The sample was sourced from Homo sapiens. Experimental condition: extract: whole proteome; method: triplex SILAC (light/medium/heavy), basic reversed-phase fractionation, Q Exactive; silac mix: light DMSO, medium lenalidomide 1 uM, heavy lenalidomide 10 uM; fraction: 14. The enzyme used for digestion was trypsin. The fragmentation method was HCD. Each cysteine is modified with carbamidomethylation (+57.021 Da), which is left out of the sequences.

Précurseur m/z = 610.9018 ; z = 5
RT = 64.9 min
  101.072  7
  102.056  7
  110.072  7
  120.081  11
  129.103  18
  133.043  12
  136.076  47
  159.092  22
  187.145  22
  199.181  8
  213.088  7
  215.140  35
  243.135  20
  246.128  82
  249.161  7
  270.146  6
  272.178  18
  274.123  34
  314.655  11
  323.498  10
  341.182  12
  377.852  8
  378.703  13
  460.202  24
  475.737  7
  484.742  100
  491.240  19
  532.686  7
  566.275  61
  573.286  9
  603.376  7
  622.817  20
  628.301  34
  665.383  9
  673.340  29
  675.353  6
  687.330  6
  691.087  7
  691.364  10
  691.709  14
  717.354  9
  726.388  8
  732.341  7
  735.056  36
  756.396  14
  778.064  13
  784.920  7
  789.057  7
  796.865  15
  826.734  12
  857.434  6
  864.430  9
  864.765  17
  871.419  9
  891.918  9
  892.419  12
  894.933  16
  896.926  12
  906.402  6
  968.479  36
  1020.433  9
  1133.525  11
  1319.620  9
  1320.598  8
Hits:
1) CIWLNSQFREEEITLYPDKHGCVR (confident)
Modified residues: only the fixed ones | Formula: C134H204N38O40S2 | Calculated monoisotopic mass: 3049.4538 Da | Backbone bonds with an ion: 14 of 23 | From protein: Ubiquitin carboxyl-terminal hydrolase 7 (USP7, Q93009) | Residues: 896-919 | Neutral mass: 3049.473 Da | Stretches of unproven order: C1-I2, S6-E11, G21-R24
Fragment annotation:
imm(Q)	101.072
imm(E)	102.056
imm(H)	110.072
imm(F)	120.081
a1	133.043
imm(Y)	136.076
imm(W)	159.092
internal-IT-CO	187.145
internal-PD	213.088
internal-IT	215.140
internal-EI	243.135
b2	274.123
y5++	314.655
y8+++	323.498
internal-PDK	341.182
y9+++	377.852
y6++	378.703
b3	460.202
y8-H2O++	475.737
y8++	484.742
y4	491.240
y9++	566.275
b4	573.286
y10++	622.817
y5	628.301
y11++	673.340
b5	687.330
b11++	732.341
y6	756.396
b12++	796.865
y20+++	826.734
y21+++	864.430
y21+++ iso1	864.765
y7	871.419
b14-H2O++	894.933
y8	968.479